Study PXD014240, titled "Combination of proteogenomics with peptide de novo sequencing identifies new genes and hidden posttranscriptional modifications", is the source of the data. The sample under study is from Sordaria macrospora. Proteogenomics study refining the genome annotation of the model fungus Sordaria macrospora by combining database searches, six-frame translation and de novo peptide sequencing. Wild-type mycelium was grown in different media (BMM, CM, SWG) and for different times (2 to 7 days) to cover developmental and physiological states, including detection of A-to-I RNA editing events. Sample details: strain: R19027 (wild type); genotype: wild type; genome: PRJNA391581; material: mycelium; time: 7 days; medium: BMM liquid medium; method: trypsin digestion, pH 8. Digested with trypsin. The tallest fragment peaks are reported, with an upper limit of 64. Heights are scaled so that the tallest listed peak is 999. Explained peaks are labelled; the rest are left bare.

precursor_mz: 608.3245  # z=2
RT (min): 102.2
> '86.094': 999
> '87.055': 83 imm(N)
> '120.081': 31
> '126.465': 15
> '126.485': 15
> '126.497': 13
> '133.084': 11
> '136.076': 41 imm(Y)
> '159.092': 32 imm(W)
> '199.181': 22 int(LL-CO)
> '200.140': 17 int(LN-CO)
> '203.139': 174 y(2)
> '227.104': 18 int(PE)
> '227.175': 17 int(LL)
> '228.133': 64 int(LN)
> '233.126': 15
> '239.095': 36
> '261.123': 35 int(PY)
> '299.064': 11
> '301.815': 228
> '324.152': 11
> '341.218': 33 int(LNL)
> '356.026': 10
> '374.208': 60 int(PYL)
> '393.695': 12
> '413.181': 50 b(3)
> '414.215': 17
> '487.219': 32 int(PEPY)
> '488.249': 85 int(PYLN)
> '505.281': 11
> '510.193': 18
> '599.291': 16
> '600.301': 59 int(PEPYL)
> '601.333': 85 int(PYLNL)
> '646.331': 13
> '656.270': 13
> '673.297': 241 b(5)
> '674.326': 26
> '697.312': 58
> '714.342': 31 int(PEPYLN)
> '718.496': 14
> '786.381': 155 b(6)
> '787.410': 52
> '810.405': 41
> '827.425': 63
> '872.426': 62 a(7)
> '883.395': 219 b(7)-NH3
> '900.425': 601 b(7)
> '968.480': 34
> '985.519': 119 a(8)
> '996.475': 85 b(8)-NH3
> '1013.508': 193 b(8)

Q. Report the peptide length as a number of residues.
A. It has 10 residues.

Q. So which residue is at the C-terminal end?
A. Alanine, symbol A.

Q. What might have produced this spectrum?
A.
1. WPEPYLNLLA | 0.99

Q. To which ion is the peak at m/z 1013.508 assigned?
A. At m/z 1013.508 the ion is b(8), which denotes the first 8 residues (WPEPYLNL), charge 1+.